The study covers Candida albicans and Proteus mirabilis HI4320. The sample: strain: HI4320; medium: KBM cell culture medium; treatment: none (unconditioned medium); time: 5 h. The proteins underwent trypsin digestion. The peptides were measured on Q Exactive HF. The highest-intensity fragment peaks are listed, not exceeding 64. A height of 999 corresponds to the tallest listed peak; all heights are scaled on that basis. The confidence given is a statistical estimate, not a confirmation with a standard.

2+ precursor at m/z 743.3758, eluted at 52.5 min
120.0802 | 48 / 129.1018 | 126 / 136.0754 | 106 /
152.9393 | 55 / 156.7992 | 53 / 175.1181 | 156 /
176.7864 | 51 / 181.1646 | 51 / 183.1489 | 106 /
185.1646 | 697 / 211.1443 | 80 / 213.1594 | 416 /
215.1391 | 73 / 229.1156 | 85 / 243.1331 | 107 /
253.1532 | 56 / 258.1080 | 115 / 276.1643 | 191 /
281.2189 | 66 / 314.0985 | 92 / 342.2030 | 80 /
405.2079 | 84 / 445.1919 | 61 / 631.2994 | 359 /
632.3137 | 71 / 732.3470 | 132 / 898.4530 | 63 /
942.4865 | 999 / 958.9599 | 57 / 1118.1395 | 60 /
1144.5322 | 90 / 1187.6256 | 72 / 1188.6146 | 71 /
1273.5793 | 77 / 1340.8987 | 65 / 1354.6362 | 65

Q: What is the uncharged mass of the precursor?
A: Neutral mass: 1484.737 Da; formula: (m/z − 1.00728) × 2.

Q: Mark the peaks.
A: 175.1181 y1 | 276.1643 y2 | 405.2079 y3 | 631.2994 y5 | 732.3470 y6 | 942.4865 y8 | 1144.5322 y10 | 1273.5793 y11 | 213.1594 b2 | 342.2030 b3 | 185.1646 a2 | 183.1489 int. PL-CO | 211.1443 int. PL | 215.1391 int. LT | 243.1331 int. LE | 445.1919 int. LESD

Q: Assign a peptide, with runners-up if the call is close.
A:
* VLESDPLTPEETR (99%)

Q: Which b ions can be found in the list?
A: b2 and b3.

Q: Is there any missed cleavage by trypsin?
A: Zero missed sites.

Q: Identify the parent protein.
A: Hydrolase (PMI0600, B4ESU0, Proteus mirabilis), residues 79 to 91.

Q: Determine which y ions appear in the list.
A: y1, y2, y3, y5, y6, y8, y10 and y11.